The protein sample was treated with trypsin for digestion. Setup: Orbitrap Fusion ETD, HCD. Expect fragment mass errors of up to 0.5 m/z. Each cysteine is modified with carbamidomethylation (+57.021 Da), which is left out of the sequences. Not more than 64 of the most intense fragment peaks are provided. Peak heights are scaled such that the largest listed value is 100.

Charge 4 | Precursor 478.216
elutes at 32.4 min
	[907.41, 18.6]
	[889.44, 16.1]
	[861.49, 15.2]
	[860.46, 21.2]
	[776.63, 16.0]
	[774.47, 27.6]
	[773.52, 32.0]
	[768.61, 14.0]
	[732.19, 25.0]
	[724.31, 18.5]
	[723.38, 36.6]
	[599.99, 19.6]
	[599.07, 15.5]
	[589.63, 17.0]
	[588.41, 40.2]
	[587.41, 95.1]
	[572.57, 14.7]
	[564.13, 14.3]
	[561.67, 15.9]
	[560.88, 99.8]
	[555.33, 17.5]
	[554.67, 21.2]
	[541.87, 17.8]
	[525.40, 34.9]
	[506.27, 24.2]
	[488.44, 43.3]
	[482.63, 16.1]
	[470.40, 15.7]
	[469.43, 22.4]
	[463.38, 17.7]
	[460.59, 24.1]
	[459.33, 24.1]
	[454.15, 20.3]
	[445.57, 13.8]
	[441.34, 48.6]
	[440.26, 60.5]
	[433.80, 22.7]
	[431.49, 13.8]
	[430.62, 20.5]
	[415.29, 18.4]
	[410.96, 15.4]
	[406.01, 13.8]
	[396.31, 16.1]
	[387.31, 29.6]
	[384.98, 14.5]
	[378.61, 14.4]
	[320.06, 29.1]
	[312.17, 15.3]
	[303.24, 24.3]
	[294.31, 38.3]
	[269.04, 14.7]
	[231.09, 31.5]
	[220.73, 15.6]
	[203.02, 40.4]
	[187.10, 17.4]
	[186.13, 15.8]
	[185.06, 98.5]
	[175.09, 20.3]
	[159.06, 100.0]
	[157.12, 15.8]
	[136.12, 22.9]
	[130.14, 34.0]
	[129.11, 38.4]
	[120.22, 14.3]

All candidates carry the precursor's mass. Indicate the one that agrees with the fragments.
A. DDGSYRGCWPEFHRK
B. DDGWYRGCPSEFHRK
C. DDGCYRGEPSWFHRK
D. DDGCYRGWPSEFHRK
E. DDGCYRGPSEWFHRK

Which one? C, DDGCYRGEPSWFHRK. Ion matches (b and y): 13 for A, 11 for B, 19 for C, 15 for D and 16 for E.

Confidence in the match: 99%
Annotated peaks: 120.22 = imm(F); 129.11 = y1-H2O; 136.12 = imm(Y); 159.06 = imm(W); 203.02 = a2; 220.73 = y3²⁺; 231.09 = b2; 294.31 = y4²⁺; 303.24 = y2; 387.31 = y5²⁺; 440.26 = y3; 488.44 = y11³⁺; 572.57 = y9²⁺; 587.41 = y4; 588.41 = y4 13C; 732.19 = y11²⁺; 773.52 = y5; 860.46 = y6